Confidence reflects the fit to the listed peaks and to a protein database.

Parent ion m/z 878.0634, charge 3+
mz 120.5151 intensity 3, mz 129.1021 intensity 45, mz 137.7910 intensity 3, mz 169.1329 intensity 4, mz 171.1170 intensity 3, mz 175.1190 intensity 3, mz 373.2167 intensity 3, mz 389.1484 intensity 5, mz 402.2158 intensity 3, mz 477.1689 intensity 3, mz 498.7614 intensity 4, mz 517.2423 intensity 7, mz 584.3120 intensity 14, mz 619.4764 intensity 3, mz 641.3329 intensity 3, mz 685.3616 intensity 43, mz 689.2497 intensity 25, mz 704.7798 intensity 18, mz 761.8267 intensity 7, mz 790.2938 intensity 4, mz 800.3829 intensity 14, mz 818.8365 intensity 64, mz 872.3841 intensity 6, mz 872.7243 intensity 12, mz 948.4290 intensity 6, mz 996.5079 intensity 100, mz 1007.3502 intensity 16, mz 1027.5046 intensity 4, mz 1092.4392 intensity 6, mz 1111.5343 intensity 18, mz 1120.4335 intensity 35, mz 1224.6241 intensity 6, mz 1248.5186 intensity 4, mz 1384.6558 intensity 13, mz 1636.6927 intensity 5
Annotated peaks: y1 +R = 175.1190, y3 +PT = 373.2167, y5 +PN = 584.3120, y6 +T = 685.3616, y7 +D = 800.3829, y9 +PV = 996.5079, y9++ = 498.7614, y10 +D = 1111.5343, y11 +L = 1224.6241, y12 +C[+57.0215] = 1384.6558, b3 +RC[+57.0215]C[+57.0215] = 477.1689, b5 +PD = 689.2497, b6 +T = 790.2938, b8 +C[+57.0215]G = 1007.3502, b9 +I = 1120.4335, b10 +K = 1248.5186, b11++ +C[+57.0215] = 704.7798, b13 +LD = 1636.6927, b13++ = 818.8365, a9 = 1092.4392, parent-NH3+++ = 872.3841, int. C[+57.0215]LD = 389.1484, int. IKC[+57.0215] = 402.2158, int. KC[+57.0215]LD = 517.2423, parent-NH3+++ isotope = 872.7243
Match: RC[+57.0215]C[+57.0215]PDTC[+57.0215]GIKC[+57.0215]LDPVDTPNPTR
Estimated probability: 99%
Mass error: +0.8 ppm | Share of listed intensity explained: 84% | Bond coverage: 14 of 21 | Source protein: Antileukoproteinase (SLPI, P03973) | Species: Homo sapiens | Measured neutral mass: 2631.168 Da | Stretches of unproven order: R1-C3, P4-D5, C7-G8, P14-V15, P18-N19, P20-T21

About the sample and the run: The analysed material came from Homo sapiens. Development of a multiplex selected reaction monitoring assay for 15 human tissue kallikreins using synthetic heavy-labeled peptides. Performance was tested on several mass spectrometers and on seminal plasma, sweat and cervico-vaginal fluid. Proteins were subjected to digestion with trypsin. Fragmentation mode: HCD.